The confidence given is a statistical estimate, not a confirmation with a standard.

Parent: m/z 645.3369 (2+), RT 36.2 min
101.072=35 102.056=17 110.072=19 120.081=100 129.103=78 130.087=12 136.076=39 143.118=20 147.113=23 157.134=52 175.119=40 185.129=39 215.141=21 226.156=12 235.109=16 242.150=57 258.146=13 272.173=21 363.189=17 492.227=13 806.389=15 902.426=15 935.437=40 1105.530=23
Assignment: LAGLENSLESEK
Estimated confidence: 99%
Calculated monoisotopic mass: 1288.6511 Da
Precursor mass error: +6.3 ppm
Matched intensity: 54%
Source protein: Cortexillin-1 (ctxA, Q54HG2)
Location: 248-259
Observed mass: 1288.659 Da
Residues whose order the peaks leave open: L1-A2, N6-L8, S10-E11
Peaks accounted for: 147.113: y1, 363.189: y3, 492.227: y4, 806.389: y7, 935.437: y8, 1105.530: y10, 185.129: b2, 242.150: b3, 129.103: y1-H2O, 130.087: y1-NH3, 258.146: y2-H2O, 157.134: a2, 102.056: imm. E

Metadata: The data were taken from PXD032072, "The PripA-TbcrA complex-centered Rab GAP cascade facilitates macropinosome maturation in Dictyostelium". Taxonomy: Dictyostelium discoideum. Cleavage enzyme: trypsin. Tandem mass spectra were obtained on Q Exactive by means of HCD fragmentation.